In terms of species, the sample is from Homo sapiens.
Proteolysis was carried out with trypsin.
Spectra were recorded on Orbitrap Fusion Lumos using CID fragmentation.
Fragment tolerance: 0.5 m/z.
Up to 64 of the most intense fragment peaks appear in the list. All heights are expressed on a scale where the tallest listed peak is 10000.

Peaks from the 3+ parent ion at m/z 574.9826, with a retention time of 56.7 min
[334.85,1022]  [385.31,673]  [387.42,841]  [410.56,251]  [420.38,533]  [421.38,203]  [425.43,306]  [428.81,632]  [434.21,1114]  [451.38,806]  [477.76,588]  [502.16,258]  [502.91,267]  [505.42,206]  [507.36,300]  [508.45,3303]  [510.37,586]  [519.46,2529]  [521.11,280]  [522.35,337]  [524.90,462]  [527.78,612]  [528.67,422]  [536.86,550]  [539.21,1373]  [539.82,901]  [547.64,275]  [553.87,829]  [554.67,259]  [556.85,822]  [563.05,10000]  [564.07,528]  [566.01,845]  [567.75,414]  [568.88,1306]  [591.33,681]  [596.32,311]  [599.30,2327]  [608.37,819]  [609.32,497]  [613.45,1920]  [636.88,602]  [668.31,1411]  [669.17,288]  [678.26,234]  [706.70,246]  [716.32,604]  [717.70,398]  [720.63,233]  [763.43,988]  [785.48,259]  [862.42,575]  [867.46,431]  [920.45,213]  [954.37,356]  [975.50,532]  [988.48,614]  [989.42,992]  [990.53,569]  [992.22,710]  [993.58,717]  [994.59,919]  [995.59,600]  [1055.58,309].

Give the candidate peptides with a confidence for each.
[+304.2071]-QSLSFSTC[+57.0215]GK[+304.2071] 0.99

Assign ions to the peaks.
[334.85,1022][y3++]  [385.31,673][n/a]  [387.42,841][n/a]  [410.56,251][n/a]  [420.38,533][n/a]  [421.38,203][n/a]  [425.43,306][n/a]  [428.81,632][y5++]  [434.21,1114][b5++ or y1-NH3]  [451.38,806][y1]  [477.76,588][n/a]  [502.16,258][n/a]  [502.91,267][n/a]  [505.42,206][n/a]  [507.36,300][n/a]  [508.45,3303][y2]  [510.37,586][n/a]  [519.46,2529][b7-H2O++]  [521.11,280][n/a]  [522.35,337][n/a]  [524.90,462][n/a]  [527.78,612][n/a]  [528.67,422][n/a]  [536.86,550][n/a]  [539.21,1373][n/a]  [539.82,901][n/a]  [547.64,275][n/a]  [553.87,829][n/a]  [554.67,259][n/a]  [556.85,822][n/a]  [563.05,10000][n/a]  [564.07,528][n/a]  [566.01,845][n/a]  [567.75,414][n/a]  [568.88,1306][n/a]  [591.33,681][n/a]  [596.32,311][n/a]  [599.30,2327][b8-H2O++]  [608.37,819][b8++]  [609.32,497][n/a]  [613.45,1920][n/a]  [636.88,602][n/a]  [668.31,1411][y3]  [669.17,288][y3 13C]  [678.26,234][n/a]  [706.70,246][n/a]  [716.32,604][n/a]  [717.70,398][n/a]  [720.63,233][n/a]  [763.43,988][n/a]  [785.48,259][n/a]  [862.42,575][n/a]  [867.46,431][b5]  [920.45,213][n/a]  [954.37,356][n/a]  [975.50,532][n/a]  [988.48,614][n/a]  [989.42,992][n/a]  [990.53,569][n/a]  [992.22,710][n/a]  [993.58,717][n/a]  [994.59,919][n/a]  [995.59,600][n/a]  [1055.58,309][b7].

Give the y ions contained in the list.
y1, y2, y3 and y5.

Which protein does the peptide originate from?
Elongator complex protein 1 (ELP1, O95163), residues 334 to 343.